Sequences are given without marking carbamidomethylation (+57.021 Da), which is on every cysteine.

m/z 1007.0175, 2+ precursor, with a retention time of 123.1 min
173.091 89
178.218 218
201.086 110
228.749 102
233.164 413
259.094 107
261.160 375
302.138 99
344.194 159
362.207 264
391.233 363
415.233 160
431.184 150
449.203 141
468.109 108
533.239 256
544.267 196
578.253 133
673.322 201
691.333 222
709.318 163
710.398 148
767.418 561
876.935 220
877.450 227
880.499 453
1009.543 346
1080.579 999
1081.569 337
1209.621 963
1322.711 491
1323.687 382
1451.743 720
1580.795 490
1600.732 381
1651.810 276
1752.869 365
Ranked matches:
  IFTAEELEAEIGRYPFK 99%
Modified residues: none; Calculated mass: 2012.0255 Da; Error: -2.5 ppm; Intensity explained: 78%; Backbone bonds with an ion: 12 of 16; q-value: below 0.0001; Protein match: Heat shock 70 kDa protein 13 (HSPA13, P48723); Position in protein: 106-122; Protein's organism: Homo sapiens; Stretches of unproven order: I1-F2, R13-Y14, P15-K17
Matched peaks:
173.091 89 int TA
178.218 218 unassigned
201.086 110 int AE
228.749 102 unassigned
233.164 413 a2
259.094 107 int EE
261.160 375 b2
302.138 99 unassigned
344.194 159 b3-H2O
362.207 264 b3
391.233 363 y3
415.233 160 b4-H2O
431.184 150 unassigned
449.203 141 int FTAE
468.109 108 unassigned
533.239 256 unassigned
544.267 196 b5-H2O
578.253 133 unassigned
673.322 201 b6-H2O
691.333 222 b6
709.318 163 unassigned
710.398 148 y5
767.418 561 y6
876.935 220 y15²⁺
877.450 227 unassigned
880.499 453 y7
1009.543 346 y8
1080.579 999 y9
1081.569 337 unassigned
1209.621 963 y10
1322.711 491 y11
1323.687 382 unassigned
1451.743 720 y12
1580.795 490 y13
1600.732 381 unassigned
1651.810 276 y14
1752.869 365 y15

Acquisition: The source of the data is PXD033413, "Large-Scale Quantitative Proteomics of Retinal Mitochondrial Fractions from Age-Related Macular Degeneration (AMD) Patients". Species: Homo sapiens. Experimental condition: material: retinal pigment epithelium, organelle-enriched fraction; clinical group: no AMD (Minnesota Grading System stage 1). The digest was prepared with trypsin. Run on Orbitrap Fusion Lumos.